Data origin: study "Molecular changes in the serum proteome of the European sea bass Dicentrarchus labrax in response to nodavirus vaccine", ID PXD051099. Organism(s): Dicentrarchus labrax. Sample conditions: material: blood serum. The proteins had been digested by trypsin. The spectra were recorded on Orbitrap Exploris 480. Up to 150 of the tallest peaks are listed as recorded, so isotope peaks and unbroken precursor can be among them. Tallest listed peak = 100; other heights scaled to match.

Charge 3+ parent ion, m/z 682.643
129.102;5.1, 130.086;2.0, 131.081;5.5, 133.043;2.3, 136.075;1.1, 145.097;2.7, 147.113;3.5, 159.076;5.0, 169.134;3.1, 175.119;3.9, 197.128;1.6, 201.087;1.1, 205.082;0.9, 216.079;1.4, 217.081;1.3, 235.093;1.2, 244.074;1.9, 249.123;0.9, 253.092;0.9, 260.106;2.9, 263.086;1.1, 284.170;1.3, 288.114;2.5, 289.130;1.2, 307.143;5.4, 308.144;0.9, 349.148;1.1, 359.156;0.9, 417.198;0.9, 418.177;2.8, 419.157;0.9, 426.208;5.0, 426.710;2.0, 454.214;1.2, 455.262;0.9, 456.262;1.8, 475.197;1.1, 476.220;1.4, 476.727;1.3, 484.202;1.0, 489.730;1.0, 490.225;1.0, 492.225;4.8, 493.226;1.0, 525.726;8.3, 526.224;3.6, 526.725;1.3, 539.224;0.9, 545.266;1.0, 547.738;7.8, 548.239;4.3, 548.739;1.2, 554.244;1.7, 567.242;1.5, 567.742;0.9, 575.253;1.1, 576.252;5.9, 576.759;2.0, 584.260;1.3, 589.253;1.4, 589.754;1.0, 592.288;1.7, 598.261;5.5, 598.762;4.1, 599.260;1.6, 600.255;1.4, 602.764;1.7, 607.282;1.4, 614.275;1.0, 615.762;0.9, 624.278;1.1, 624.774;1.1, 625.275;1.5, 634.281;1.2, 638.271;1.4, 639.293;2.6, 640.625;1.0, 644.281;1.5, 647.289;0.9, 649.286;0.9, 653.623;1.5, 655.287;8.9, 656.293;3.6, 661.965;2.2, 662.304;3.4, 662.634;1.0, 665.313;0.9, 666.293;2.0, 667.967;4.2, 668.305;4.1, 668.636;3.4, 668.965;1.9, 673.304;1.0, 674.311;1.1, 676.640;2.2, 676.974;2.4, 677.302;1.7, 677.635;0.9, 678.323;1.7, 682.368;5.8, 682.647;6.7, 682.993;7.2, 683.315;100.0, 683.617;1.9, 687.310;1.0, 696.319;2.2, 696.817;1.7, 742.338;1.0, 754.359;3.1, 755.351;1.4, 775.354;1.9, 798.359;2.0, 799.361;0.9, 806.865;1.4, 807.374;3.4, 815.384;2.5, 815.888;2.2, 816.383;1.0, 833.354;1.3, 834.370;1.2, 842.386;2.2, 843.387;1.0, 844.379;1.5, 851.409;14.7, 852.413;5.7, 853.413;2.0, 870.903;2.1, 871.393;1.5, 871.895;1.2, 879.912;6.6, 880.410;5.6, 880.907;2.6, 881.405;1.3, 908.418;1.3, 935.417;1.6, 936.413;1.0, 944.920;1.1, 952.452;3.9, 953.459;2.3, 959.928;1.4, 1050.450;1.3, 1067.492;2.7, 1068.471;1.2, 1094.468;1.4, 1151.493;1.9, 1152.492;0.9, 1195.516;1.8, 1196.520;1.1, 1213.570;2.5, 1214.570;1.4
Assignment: (+26)-TC(cam)EARPTHDTPVYGQC(cam)K, 85%
Calculated monoisotopic mass: 2044.9095 Da
Explained intensity: 45%
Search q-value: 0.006
Species: Dicentrarchus labrax
Residues the ladder does not order: A4-R5, P6-T7, G14-Q15
Fragment assignments:
y1-H2O: 129.102
y1-NH3: 130.086
imm. C(cam): 133.043
imm. Y: 136.075
y1: 147.113
PV-CO internal: 169.134
PV internal: 197.128
EA internal: 201.087
DT internal: 217.081
HD internal: 253.092
a2: 260.106
y2-H2O: 289.130
y2: 307.143
y2 isotope: 308.144
YGQ internal: 349.148
y3-NH3: 418.177
y7++: 426.208
y7++ isotope: 426.710
y4-NH3: 475.197
b8++: 490.225
y4: 492.225
y4 isotope: 493.226
y9-NH3++: 525.726
y9-NH3++ isotope: 526.224
y9-NH3++ 2nd isotope: 526.725
b9-NH3++: 539.224
b9++: 547.738
b9++ isotope: 548.239
b9++ 2nd isotope: 548.739
b10-H2O++: 589.253
b10-H2O++ isotope: 589.754
b10++: 598.261
b10++ isotope: 598.762
b10++ 2nd isotope: 599.260
b5: 644.281
y5: 655.287
y5 isotope: 656.293
p-H2O+++: 676.640
p-H2O+++ isotope: 676.974
p-H2O+++ 2nd isotope: 677.302
p-H2O+++ 3rd isotope: 677.635
p+++: 682.647
b12-H2O++: 687.310
b12++: 696.319
b12++ isotope: 696.817
y6: 754.359
y14++: 815.384
y14++ isotope: 815.888
y14++ 2nd isotope: 816.383
y7-NH3: 834.370
b7: 842.386
b7 isotope: 843.387
y7: 851.409
y7 isotope: 852.413
y7 2nd isotope: 853.413
y15-H2O++: 870.903
y15-NH3++: 871.393
y15-NH3++ isotope: 871.895
y15++: 879.912
y15++ isotope: 880.410
y15++ 2nd isotope: 880.907
y15++ 3rd isotope: 881.405
y8-NH3: 935.417
y8-NH3 isotope: 936.413
y8: 952.452
y8 isotope: 953.459
y16++: 959.928
y9-NH3: 1050.450
y9: 1067.492
b9: 1094.468
b10: 1195.516
b10 isotope: 1196.520